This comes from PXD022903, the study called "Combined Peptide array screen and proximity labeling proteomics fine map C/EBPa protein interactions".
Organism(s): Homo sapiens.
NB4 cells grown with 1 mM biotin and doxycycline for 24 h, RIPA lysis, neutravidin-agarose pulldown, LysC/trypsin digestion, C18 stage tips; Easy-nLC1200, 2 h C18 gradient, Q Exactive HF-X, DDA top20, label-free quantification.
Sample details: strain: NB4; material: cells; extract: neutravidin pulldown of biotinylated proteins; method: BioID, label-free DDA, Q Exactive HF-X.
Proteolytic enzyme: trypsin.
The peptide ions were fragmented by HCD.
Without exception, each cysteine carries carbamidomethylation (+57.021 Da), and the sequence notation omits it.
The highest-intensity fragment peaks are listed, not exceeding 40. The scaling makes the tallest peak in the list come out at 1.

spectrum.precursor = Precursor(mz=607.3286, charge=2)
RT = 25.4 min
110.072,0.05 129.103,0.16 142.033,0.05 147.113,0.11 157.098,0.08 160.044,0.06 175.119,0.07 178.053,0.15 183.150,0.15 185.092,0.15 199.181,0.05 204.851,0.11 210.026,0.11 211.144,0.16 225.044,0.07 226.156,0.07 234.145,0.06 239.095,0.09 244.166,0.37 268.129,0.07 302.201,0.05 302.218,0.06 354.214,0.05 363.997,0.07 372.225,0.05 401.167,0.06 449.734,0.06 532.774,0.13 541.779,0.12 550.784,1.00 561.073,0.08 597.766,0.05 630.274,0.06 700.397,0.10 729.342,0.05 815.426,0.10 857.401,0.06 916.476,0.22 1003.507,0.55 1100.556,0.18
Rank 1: IPSTDTQVQPK - 99%
PTMs: none; Formula: C52H88N14O19; Calculated monoisotopic mass: 1212.6350 Da; Precursor error: +6.3 ppm; Share of listed intensity explained: 72%; Bonds covered: 8 of 10; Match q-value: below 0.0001; From protein: Cip1-interacting zinc finger protein (CIZ1, Q9ULV3); Organism: Homo sapiens; Precursor neutral mass: 1212.643 Da
Peaks accounted for: {"147.113": "y1", "244.166": "y2", "372.225": "y3", "700.397": "y6", "815.426": "y7", "916.476": "y8", "1003.507": "y9", "1100.556": "y10", "550.784": "y10++", "211.144": "b2", "129.103": "y1-H2O", "226.156": "y2-H2O", "354.214": "y3-H2O", "449.734": "y8-H2O++", "541.779": "y10-H2O++", "183.150": "a2", "157.098": "internal PS-CO", "185.092": "internal PS", "401.167": "internal PSTD", "630.274": "internal PSTDTQ"}